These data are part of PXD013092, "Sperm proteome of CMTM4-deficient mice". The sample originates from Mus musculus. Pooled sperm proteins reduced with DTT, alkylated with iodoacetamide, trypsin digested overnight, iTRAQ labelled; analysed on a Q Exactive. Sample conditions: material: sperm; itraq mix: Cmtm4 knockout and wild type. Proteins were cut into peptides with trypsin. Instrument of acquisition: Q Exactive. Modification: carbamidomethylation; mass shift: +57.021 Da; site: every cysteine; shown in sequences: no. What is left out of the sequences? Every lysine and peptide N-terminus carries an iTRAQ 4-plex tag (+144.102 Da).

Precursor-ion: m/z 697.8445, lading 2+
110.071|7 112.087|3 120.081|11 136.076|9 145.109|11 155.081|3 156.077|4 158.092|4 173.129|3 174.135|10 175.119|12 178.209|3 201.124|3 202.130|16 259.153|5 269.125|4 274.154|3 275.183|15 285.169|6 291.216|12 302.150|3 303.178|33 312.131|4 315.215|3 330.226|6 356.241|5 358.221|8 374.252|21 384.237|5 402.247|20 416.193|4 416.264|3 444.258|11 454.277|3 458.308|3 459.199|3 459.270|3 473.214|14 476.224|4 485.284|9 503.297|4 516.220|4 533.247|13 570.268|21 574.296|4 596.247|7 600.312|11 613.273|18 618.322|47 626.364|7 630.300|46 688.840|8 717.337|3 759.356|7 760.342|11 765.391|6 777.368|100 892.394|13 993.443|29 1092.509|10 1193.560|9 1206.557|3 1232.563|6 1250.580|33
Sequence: GTVTDFPGFD(-18.01)GR [0.85] or something else [0.15]
Theoretical neutral mass: 1393.6748 Da; Mass error: -0.3 ppm; Share of listed intensity explained: 73%; Backbone bonds with an ion: 9 of 11; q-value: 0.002; From protein: Annexin A5 (Anxa5, P48036); Order taken from the database: F9-G11
Interpreted peaks:
175.119  y1
476.224  y4
533.247  y5
630.300  y6
777.368  y7
892.394  y8
993.443  y9
1092.509  y10
1193.560  y11
202.130  b1
303.178  b2
402.247  b3
503.297  b4
618.322  b5
765.391  b6
158.092  y1-NH3
312.131  y3-NH3
459.199  y4-NH3
516.220  y5-NH3
613.273  y6-NH3
759.356  y7-H2O
760.342  y7-NH3
285.169  b2-H2O
384.237  b3-H2O
485.284  b4-H2O
600.312  b5-H2O
174.135  a1
275.183  a2
374.252  a3
688.840  parent-H2O^2+
155.081  internal-PG
173.129  internal-TV-CO
201.124  internal-TV
302.150  internal-FPG
112.087  imm. R-NH3
120.081  imm. F
145.109  whole tag